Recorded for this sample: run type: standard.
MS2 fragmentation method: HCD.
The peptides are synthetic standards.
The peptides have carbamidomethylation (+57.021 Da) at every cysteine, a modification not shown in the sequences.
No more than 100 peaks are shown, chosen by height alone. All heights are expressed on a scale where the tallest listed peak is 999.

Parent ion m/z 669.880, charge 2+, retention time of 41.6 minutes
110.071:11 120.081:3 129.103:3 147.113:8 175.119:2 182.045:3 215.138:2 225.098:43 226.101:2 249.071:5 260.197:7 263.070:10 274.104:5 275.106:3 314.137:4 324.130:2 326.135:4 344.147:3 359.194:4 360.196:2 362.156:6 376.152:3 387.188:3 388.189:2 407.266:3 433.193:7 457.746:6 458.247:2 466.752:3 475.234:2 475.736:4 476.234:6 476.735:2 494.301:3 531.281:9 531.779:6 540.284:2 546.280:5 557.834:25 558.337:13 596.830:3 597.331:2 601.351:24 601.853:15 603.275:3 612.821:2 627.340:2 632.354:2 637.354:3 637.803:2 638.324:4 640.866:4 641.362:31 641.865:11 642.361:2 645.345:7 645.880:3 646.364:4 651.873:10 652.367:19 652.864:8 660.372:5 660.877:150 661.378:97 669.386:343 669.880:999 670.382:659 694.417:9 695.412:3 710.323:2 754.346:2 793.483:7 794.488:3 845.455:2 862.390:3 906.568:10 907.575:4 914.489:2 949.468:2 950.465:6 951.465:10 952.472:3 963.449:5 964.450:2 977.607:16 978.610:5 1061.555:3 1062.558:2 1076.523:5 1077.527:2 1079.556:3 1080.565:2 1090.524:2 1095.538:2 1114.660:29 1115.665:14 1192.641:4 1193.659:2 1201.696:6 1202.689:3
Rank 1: HSHALVSLSFLK
Certainty: high, 99%
Modifications: none
Molecular formula: C62H99N17O16
Intensity explained: 80%
Observed mass: 1337.745 Da
Labelled peaks: 147.113 [y1] | 260.197 [y2] | 407.266 [y3] | 494.301 [y4] | 694.417 [y6] | 793.483 [y7] | 906.568 [y8] | 977.607 [y9] | 1114.660 [y10] | 557.834 [y10++] | 1201.696 [y11] | 601.351 [y11++] | 225.098 [b2] | 362.156 [b3] | 433.193 [b4] | 546.280 [b5] | 645.345 [b6] | 845.455 [b8] | 466.752 [b9++] | 1079.556 [b10] | 540.284 [b10++] | 1192.641 [b11] | 596.830 [b11++] | 129.103 [y1-H2O] | 344.147 [b3-H2O] | 627.340 [b6-H2O] | 914.489 [b9-H2O] | 457.746 [b9-H2O++] | 1061.555 [b10-H2O] | 531.281 [b10-H2O++] | 660.877 [precursor-H2O++] | 669.880 [precursor++] | 110.071 [imm H] | 120.081 [imm F] | 226.101 [b2 13C] | 458.247 [b9-H2O++ 13C] | 531.779 [b10-H2O++ 13C] | 558.337 [y10++ 13C] | 597.331 [b11++ 13C] | 601.853 [y11++ 13C] | 661.378 [precursor-H2O++ 13C] | 670.382 [precursor++ 13C] | 794.488 [y7 13C] | 907.575 [y8 13C] | 978.610 [y9 13C] | 1062.558 [b10-H2O 13C] | 1080.565 [b10 13C] | 1115.665 [y10 13C] | 1202.689 [y11 13C]